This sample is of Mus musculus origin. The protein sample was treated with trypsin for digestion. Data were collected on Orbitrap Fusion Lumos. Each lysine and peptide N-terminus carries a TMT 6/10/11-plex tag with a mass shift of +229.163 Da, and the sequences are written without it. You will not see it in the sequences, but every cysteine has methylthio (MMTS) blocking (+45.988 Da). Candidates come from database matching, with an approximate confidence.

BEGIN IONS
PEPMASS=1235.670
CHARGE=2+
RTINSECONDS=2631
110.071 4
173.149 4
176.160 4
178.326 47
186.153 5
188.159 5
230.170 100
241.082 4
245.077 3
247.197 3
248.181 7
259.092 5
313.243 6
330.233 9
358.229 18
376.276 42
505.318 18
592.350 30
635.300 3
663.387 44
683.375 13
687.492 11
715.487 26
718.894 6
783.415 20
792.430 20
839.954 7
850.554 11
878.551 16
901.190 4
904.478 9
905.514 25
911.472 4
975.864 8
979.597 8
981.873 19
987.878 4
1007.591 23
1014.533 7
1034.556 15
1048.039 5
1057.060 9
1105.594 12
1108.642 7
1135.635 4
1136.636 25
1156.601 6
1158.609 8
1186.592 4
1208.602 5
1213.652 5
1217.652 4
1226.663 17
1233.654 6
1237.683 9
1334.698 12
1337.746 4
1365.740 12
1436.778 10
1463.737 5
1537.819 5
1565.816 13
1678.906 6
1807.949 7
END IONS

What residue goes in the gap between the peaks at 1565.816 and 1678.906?
Subtraction gives 113.090, which matches the residue mass of leucine or isoleucine (L/I) (113.084).

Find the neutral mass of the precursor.
Taking the proton mass 1.00728 off the m/z and then multiplying by 2 gives 2469.325 Da.

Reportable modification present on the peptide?
Yes. Present: deamidation on Q14.

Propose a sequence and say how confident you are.
QKYEETQAELEASQ[+0.9840]K 0.99

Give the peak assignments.
y1 376.276
y2 505.318
y3 592.350
y4 663.387
y5 792.430
y6 905.514
y7 1034.556
y8 1105.594
y9 1233.654
y10 1334.698
y11 1463.737
y14(2+) 1057.060
b1 358.229
b2 715.487
b3 878.551
b4 1007.591
b5 1136.636
b6 1237.683
b7 1365.740
b7(2+) 683.375
b8 1436.778
b8(2+) 718.894
b9 1565.816
b9(2+) 783.415
b10 1678.906
b10(2+) 839.954
b11 1807.949
b11(2+) 904.478
b14(2+) 1048.039
a1 330.233
a2 687.492
a3 850.554
a4 979.597
a5 1108.642
a7 1337.746
a9 1537.819
p-18(2+) 1226.663
internal EE-18 241.082
internal EE 259.092
intact tag 230.170